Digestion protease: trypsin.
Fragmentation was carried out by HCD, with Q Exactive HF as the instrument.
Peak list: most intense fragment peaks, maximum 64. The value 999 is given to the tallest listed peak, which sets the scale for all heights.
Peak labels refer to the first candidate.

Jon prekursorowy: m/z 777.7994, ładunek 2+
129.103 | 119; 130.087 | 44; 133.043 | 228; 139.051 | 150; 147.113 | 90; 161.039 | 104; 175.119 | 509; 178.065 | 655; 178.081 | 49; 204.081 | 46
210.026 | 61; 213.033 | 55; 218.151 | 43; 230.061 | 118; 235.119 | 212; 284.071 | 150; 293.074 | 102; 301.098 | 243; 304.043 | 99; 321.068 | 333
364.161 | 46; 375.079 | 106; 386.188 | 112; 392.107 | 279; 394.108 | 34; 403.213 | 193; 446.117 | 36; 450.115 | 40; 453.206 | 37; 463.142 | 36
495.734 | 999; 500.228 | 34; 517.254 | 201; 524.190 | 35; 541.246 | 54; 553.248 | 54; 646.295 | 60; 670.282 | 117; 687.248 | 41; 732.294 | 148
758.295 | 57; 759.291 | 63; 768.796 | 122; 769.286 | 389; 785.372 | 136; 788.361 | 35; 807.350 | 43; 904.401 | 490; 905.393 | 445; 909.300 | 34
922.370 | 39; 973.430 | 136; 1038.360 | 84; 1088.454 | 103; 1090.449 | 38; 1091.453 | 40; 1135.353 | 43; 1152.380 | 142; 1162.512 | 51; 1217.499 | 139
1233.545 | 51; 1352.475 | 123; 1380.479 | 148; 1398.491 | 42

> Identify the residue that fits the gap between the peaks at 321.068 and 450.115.
For a gap of 129.047, the match is glutamate (E), with residue mass 129.043.

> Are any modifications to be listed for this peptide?
Yes, record carbamidomethylation on C1 and carbamidomethylation on C2.

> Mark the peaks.
a1 133.043, y1 175.119, a2 293.074, b2 321.068, y3-NH3 386.188, y3 403.213, b3 450.115, y8++ 495.734, y4-NH3 500.228, y4 517.254, y9++ 553.248, y5 646.295, parent-H2O++ 768.796, parent-NH3++ 769.286, y6-NH3 785.372, b7 909.300, y8-NH3 973.430, y9-NH3 1088.454, b9-NH3 1135.353, b9 1152.380, y10-NH3 1217.499, b11 1380.479

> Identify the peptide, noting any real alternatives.
C[Carbamidomethyl]C[Carbamidomethyl]EDGMRENPMR
Confidence: confident

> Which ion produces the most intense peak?
m/z 495.734 = y8++; the last 8 residues (GMRENPMR), charge 2+.

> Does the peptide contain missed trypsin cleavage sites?
1 altogether: after R7.